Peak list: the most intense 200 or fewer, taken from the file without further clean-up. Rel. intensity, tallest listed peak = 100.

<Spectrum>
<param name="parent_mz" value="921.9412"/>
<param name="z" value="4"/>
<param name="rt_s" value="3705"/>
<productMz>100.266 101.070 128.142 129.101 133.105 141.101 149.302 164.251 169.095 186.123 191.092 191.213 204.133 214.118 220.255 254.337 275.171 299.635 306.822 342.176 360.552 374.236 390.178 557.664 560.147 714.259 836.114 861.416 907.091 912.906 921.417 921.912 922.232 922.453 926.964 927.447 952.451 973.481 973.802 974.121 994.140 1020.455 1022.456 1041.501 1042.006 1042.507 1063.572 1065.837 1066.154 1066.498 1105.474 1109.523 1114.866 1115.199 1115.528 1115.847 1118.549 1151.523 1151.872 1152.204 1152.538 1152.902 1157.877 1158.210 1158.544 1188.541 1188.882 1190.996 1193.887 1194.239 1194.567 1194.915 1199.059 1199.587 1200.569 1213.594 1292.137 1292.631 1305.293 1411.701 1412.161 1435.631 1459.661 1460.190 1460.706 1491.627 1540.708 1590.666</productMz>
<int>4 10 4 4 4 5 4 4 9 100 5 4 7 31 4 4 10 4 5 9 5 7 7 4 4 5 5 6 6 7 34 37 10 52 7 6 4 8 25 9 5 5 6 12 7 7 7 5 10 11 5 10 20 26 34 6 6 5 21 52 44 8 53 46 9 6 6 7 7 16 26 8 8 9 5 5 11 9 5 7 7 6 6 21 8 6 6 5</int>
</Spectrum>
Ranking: {"NVQFNYPHTSVTDVTQNNFHNYFGGSEIVVAGK at M+1": "80%", "none of these": "20%"}
Precursor neutral mass: 3683.736 Da (M+1 peak)
Labelled peaks: 186.123 -> a(2), 1115.528 -> y(30)^3 13C2, 214.118 -> b(2), 1115.199 -> y(30)^3 13C, 1114.866 -> y(30)^3, 1041.501 -> y(19)^2, 1292.137 -> y(24)^2, 275.171 -> y(3), 101.070 -> Q immonium, 342.176 -> b(3), 1292.631 -> y(24)^2 13C, 973.481 -> y(27)^3, 1199.059 -> y(22)^2, 204.133 -> y(2), 374.236 -> y(4), 1042.006 -> y(19)^2 13C, 390.178 -> int QFN, 926.964 -> y(17)^2, 1063.572 -> y(11), 1042.507 -> y(19)^2 13C2, 861.416 -> y(16)-17^2, 1188.541 -> b(10), 1065.837 -> y(29)^3, 129.101 -> y(1)-18

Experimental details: The sample analysed here came from Homo sapiens. Peptides were generated by digestion with trypsin. Fragmentation | HCD.